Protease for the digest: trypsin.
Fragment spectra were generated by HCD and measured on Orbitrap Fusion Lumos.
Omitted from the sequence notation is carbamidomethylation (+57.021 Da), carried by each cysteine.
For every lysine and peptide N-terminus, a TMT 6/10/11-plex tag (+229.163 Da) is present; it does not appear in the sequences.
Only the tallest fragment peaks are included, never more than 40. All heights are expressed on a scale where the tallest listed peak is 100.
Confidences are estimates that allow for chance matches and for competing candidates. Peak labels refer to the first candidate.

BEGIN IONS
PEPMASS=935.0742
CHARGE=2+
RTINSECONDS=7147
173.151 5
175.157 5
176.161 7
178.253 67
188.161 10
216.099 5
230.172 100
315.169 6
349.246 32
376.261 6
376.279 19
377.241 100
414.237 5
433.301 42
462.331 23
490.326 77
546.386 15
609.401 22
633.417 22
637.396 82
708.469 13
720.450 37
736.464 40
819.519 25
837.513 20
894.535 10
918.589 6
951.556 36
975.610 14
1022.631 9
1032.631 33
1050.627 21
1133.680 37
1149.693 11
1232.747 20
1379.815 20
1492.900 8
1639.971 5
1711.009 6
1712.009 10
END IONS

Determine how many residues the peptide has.
Residues: 14.

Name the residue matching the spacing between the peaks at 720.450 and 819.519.
The residue matching the gap of 99.069 is valine (V), residue mass 99.068.

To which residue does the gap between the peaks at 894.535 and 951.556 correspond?
The gap equals 57.021 and corresponds to glycine (G), which has a residue mass of 57.021.

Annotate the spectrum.
376.279 (y1 +K) | 433.301 (y2 +G) | 546.386 (y3 +L) | 633.417 (y4 +S) | 720.450 (y5 +S) | 819.519 (y6 +V) | 918.589 (y7 +V) | 975.610 (y8 +G) | 1032.631 (y9 +G) | 1133.680 (y10 +T) | 1232.747 (y11 +V) | 1379.815 (y12 +F) | 1492.900 (y13 +I) | 377.241 (b1 +F) | 490.326 (b2 +I) | 637.396 (b3 +F) | 736.464 (b4 +V) | 837.513 (b5 +T) | 894.535 (b6 +G) | 951.556 (b7 +G) | 1050.627 (b8 +V) | 1149.693 (b9 +V) | 349.246 (a1) | 462.331 (a2) | 609.401 (a3) | 708.469 (a4) | 1022.631 (a8) | 216.099 (int TGG) | 315.169 (int VTGG) | 230.172 (tag ion)

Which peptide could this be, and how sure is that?
FIFVTGGVVSSLGK
Certainty: 0.99

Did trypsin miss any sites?
No, none.

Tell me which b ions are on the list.
b1, b2, b3, b4, b5, b6, b7, b8 and b9.

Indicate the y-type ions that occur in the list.
y1, y2, y3, y4, y5, y6, y7, y8, y9, y10, y11, y12 and y13.